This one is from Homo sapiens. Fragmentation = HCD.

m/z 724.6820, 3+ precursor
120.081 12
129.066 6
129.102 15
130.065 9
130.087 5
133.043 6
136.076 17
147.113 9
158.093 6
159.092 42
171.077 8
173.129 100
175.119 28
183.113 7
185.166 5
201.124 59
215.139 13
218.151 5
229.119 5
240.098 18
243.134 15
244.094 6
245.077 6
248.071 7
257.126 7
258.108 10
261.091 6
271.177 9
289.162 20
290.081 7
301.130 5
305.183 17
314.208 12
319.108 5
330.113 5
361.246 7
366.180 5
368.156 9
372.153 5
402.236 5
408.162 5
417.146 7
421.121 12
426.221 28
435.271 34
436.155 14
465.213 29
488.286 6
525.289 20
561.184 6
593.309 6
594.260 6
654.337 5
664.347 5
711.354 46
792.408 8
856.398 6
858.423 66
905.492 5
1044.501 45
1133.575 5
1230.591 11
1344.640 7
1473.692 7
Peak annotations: 120.08 (Imm-F), 158.09 (y1-NH3), 159.09 (Imm-W), 173.13 (a2), 175.12 (y1), 183.11 (b2-H2O), 201.12 (b2), 215.14 (LE-CO internal), 229.12 (EV internal), 240.10 (EQ-H2O internal), 243.13 (LE internal), 244.09 (EN internal), 257.13 (QQ internal), 258.11 (EQ internal), 289.16 (y3), 301.13 (NW internal), 314.21 (b3), 366.18 (EVH internal), 372.15 (QEN internal), 426.22 (y4), 525.29 (y5), 654.34 (y6), 711.35 (y7), 856.40 (y14-H2O(2+)), 858.42 (y8), 1044.50 (y9), 1230.59 (y10)
Rank 1: TVLEQQENWWFGEVHGGR
Probability: 99%
Not ruled out: none close
Modified residues: none
Chemical formula: C98H138N28O29
Monoisotopic mass: 2171.0185 Da
Precursor error: +2.6 ppm
Intensity explained: 65%
Bonds covered: 11 of 17
Species: Homo sapiens
Neutral mass: 2171.024 Da